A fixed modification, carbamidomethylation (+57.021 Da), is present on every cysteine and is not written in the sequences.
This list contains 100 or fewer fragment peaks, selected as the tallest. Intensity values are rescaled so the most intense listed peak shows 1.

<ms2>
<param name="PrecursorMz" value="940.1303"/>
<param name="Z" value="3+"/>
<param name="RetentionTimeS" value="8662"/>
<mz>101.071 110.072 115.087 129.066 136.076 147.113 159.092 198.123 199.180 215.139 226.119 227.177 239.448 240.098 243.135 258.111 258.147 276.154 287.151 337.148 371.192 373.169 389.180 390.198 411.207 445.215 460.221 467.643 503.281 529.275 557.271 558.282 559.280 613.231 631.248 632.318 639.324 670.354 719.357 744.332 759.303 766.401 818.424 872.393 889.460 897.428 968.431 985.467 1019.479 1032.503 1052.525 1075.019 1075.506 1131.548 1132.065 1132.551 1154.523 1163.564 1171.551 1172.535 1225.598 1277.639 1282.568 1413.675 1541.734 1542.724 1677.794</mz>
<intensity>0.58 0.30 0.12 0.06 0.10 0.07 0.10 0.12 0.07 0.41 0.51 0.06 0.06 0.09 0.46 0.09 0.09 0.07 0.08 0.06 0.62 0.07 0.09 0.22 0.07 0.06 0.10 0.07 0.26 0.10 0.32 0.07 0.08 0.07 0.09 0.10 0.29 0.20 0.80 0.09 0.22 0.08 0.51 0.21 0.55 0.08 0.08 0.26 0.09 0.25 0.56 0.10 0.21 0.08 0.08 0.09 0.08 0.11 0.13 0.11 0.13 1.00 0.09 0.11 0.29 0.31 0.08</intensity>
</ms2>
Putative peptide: LEQWLIENHSYQPQYAVSELNEK
How sure: 0.99
Close rivals: none close
Explained intensity: 72%; Bonds covered: 15 of 22; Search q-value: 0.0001; Protein: Delta(24)-sterol reductase (SHCRBa_119_B13_F_300, A0A059Q183); Position in protein: 482-504; Order not shown by the fragments: L1-E2, I6-Y11, P13-Q14
Ions assigned: 101.07 = imm Q; 110.07 = imm H; 136.08 = imm Y; 147.11 = y1; 159.09 = imm W; 198.12 = int. QP-CO; 215.14 = a2; 226.12 = int. QP; 243.14 = b2; 258.15 = y2-H2O; 276.15 = y2; 371.19 = b3; 373.17 = y3-NH3; 389.18 = int. YQP; 390.20 = y3; 460.22 = int. PQYA; 503.28 = y4; 529.28 = a4; 557.27 = b4; 632.32 = y5; 639.32 = y11++; 670.35 = b5; 719.36 = y6; 818.42 = y7; 889.46 = y8; 1052.53 = y9; 1075.02 = y18++; 1131.55 = y19++; 1277.64 = y11; 1413.68 = b11; 1541.73 = b12; 1542.72 = b12 13C

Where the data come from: Peptides were generated by digestion with trypsin. Acquisition was done on Q Exactive.